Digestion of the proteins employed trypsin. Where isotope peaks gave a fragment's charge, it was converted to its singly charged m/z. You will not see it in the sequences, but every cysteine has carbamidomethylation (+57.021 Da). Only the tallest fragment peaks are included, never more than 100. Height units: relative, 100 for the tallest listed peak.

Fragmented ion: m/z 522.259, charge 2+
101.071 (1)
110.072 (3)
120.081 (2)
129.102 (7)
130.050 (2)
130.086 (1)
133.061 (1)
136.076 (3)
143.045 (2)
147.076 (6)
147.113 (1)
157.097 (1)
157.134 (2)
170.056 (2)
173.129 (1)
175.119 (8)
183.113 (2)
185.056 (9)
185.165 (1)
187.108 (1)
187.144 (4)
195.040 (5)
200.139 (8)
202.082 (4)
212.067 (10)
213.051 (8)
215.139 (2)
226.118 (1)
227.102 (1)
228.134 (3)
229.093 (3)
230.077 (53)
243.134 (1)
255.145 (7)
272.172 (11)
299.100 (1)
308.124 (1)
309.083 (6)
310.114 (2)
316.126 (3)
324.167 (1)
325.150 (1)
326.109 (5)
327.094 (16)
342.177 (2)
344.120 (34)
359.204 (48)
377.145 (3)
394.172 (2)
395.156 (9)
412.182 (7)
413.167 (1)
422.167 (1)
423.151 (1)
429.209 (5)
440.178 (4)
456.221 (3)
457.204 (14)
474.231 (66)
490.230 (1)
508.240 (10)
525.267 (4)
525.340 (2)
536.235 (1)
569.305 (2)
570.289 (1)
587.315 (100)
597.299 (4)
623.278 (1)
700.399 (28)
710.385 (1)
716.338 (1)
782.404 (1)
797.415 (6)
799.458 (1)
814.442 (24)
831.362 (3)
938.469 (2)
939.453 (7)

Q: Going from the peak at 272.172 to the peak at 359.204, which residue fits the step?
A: Observed difference: 87.032. Matching residue: serine (S). Residue mass: 87.032.

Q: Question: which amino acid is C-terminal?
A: The residue is arginine (R).

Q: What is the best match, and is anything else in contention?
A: DNNLIDSPR, high

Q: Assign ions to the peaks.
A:
  587.32 y5
  474.23 y4
  230.08 b2
  359.20 y3
  344.12 b3
  700.40 y6
  814.44 y7
  327.09 b3-NH3
  457.20 b4
  272.17 y2
  212.07 b2-H2O
  200.14 NL-CO internal
  213.05 b2-NH3
  175.12 y1
  255.15 y2-NH3
  797.42 y7-NH3
  326.11 b3-H2O
  429.21 a4
  440.18 b4-NH3
  202.08 a2
  228.13 NL internal
  456.22 y4-H2O
  229.09 NN internal
  316.13 a3
  342.18 y3-NH3
  569.31 y5-H2O
  570.29 b5

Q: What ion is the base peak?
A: Assignment for m/z 587.315: y5, i.e. the last 5 residues (IDSPR), charge 1+.

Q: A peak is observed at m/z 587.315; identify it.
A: The peak at m/z 587.315 is y5: the last 5 residues (IDSPR), charge 1+.